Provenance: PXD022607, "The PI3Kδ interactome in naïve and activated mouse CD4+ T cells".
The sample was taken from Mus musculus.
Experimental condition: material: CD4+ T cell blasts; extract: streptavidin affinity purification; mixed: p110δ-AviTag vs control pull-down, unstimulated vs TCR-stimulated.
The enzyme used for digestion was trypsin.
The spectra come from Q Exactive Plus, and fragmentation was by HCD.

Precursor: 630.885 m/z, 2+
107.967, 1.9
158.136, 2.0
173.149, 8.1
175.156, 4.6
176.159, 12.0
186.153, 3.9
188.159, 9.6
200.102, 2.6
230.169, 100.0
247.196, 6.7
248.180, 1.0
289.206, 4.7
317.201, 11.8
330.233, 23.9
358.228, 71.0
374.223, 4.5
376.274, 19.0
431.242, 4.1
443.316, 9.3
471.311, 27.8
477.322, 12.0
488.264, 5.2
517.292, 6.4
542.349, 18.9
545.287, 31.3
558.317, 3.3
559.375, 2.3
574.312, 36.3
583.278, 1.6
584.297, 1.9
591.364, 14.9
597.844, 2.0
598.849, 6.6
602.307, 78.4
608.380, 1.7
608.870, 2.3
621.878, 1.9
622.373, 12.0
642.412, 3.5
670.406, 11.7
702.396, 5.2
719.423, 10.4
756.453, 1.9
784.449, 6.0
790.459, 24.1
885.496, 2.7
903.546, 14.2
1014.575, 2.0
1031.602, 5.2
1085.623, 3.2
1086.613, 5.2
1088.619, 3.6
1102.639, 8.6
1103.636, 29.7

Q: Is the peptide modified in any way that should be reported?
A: Yes, report a TMT 6/10/11-plex tag on the N-terminus and a TMT 6/10/11-plex tag on K7.

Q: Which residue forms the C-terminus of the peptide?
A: Residue: lysine (K).

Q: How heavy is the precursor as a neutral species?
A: That works out to 1259.755 Da: (m/z − 1.00728) × 2.

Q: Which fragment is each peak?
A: y1 at 376.274, y2 at 477.322, y3 at 591.364, y4 at 719.423, y5 at 790.459, y6 at 903.546, b1 at 358.228, b2 at 471.311, b3 at 542.349, b4 at 670.406, b5 at 784.449, b6 at 885.496, y4-NH3 at 702.396, a1 at 330.233, a2 at 443.316, a4 at 642.412, a5 at 756.453, precursor-H2O++ at 621.878, precursor-NH3++ at 622.373, int AQ at 200.102, whole tag at 230.169

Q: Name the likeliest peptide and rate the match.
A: [TMT6plex]-QIAQNTK[TMT6plex] 99%

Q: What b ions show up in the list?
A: b1, b2, b3, b4, b5 and b6.

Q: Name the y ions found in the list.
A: y1, y2, y3, y4, y5 and y6.

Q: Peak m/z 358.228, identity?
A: The signal at m/z 358.228 is annotated b1: the first residue (Q), charge 1+.

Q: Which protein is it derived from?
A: E3 ubiquitin-protein ligase TRIM21 (Trim21, Q62191), residues 82 to 88.